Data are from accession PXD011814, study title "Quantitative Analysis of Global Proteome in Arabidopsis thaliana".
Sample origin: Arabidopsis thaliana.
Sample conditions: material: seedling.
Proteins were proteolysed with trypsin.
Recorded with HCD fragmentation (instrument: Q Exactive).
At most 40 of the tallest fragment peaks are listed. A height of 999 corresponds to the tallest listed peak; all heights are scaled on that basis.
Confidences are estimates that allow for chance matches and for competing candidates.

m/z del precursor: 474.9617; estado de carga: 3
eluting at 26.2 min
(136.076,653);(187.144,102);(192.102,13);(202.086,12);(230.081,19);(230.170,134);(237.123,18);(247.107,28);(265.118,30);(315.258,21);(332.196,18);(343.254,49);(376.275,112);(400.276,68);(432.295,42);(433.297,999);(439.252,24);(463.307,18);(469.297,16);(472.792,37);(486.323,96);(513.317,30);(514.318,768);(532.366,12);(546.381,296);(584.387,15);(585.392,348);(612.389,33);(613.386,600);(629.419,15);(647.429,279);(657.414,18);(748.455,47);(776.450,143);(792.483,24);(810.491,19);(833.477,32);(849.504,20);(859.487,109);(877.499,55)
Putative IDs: {"[TMT6plex]-LGNVYTIGK[TMT6plex]": 0.99}
Elemental formula: C60[13C]8H113N13[15N]2O17
Calculated mass: 1421.8648 Da
Cleavages seen: 8 of 8
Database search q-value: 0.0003
Measured neutral mass: 1421.863 Da
Fragment ions:
(136.076,653) = imm(Y);(187.144,102) = n/a;(192.102,13) = n/a;(202.086,12) = n/a;(230.081,19) = n/a;(230.170,134) = whole tag;(237.123,18) = int. YT-CO;(247.107,28) = int. YT-H2O;(265.118,30) = int. YT;(315.258,21) = a1;(332.196,18) = n/a;(343.254,49) = b1;(376.275,112) = y1;(400.276,68) = b2;(432.295,42) = n/a;(433.297,999) = y2;(439.252,24) = n/a;(463.307,18) = n/a;(469.297,16) = n/a;(472.792,37) = n/a;(486.323,96) = a3;(513.317,30) = n/a;(514.318,768) = b3;(532.366,12) = n/a;(546.381,296) = y3;(584.387,15) = n/a;(585.392,348) = a4;(612.389,33) = n/a;(613.386,600) = b4;(629.419,15) = y4-H2O;(647.429,279) = y4;(657.414,18) = n/a;(748.455,47) = a5;(776.450,143) = b5;(792.483,24) = y5-H2O;(810.491,19) = y5;(833.477,32) = n/a;(849.504,20) = a6;(859.487,109) = b6-H2O;(877.499,55) = b6